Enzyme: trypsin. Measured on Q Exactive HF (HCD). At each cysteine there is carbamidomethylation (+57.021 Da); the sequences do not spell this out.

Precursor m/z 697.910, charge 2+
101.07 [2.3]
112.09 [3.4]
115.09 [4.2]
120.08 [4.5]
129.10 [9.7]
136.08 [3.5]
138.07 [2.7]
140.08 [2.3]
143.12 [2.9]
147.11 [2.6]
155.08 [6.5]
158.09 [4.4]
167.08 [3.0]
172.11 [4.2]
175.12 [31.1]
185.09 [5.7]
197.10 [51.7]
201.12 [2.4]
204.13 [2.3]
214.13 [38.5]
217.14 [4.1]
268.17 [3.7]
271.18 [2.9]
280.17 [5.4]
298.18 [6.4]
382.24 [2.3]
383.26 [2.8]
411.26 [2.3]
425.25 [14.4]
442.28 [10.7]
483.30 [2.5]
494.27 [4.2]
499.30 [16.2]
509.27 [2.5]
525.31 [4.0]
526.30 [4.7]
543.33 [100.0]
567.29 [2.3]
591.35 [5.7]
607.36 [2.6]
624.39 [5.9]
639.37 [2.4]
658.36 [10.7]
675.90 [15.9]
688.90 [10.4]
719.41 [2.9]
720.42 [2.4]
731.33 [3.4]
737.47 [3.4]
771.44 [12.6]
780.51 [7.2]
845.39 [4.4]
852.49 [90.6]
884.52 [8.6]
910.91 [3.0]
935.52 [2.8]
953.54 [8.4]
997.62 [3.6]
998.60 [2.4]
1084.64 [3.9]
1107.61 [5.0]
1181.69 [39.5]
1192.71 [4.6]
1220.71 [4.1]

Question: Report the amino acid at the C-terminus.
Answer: Arginine, symbol R.

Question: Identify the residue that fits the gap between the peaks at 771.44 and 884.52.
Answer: The distance between the peaks is 113.08, which fits the residue mass of leucine or isoleucine (L/I), 113.08.

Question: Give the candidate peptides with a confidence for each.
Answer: GRPSLILDTPGLR (prob. 99%)

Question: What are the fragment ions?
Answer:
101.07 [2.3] [none]
112.09 [3.4] [immonium R-NH3]
115.09 [4.2] [none]
120.08 [4.5] [none]
129.10 [9.7] [none]
136.08 [3.5] [none]
138.07 [2.7] [none]
140.08 [2.3] [none]
143.12 [2.9] [none]
147.11 [2.6] [none]
155.08 [6.5] [int(PG)]
158.09 [4.4] [y1-NH3]
167.08 [3.0] [int(PS-H2O)]
172.11 [4.2] [none]
175.12 [31.1] [y1]
185.09 [5.7] [int(PS)]
197.10 [51.7] [b2-NH3]
201.12 [2.4] [int(SL)]
204.13 [2.3] [none]
214.13 [38.5] [b2]
217.14 [4.1] [none]
268.17 [3.7] [int(PGL)]
271.18 [2.9] [y2-NH3]
280.17 [5.4] [int(PSL-H2O)]
298.18 [6.4] [int(PSL)]
382.24 [2.3] [none]
383.26 [2.8] [none]
411.26 [2.3] [none]
425.25 [14.4] [y4-NH3]
442.28 [10.7] [y4]
483.30 [2.5] [none]
494.27 [4.2] [b5-NH3]
499.30 [16.2] [y9++]
509.27 [2.5] [none]
525.31 [4.0] [y5-H2O]
526.30 [4.7] [y5-NH3]
543.33 [100.0] [y5]
567.29 [2.3] [none]
591.35 [5.7] [y11++]
607.36 [2.6] [b6-NH3]
624.39 [5.9] [b6]
639.37 [2.4] [int(PSLILD)]
658.36 [10.7] [y6]
675.90 [15.9] [none]
688.90 [10.4] [parent-H2O++]
719.41 [2.9] [none]
720.42 [2.4] [none]
731.33 [3.4] [none]
737.47 [3.4] [b7]
771.44 [12.6] [y7]
780.51 [7.2] [none]
845.39 [4.4] [none]
852.49 [90.6] [b8]
884.52 [8.6] [y8]
910.91 [3.0] [none]
935.52 [2.8] [b9-H2O]
953.54 [8.4] [b9]
997.62 [3.6] [none]
998.60 [2.4] [none]
1084.64 [3.9] [y10]
1107.61 [5.0] [b11]
1181.69 [39.5] [y11]
1192.71 [4.6] [a12]
1220.71 [4.1] [b12]

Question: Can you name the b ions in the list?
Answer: b2, b6, b7, b8, b9, b11 and b12.

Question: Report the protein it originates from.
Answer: Nebulette (NEBL, A0A8D1UAW1), residues 758 to 770 (shared; other genes: 17).

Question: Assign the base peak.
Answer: Peak m/z 543.33 -> y5: the last 5 residues (TPGLR), charge 1+.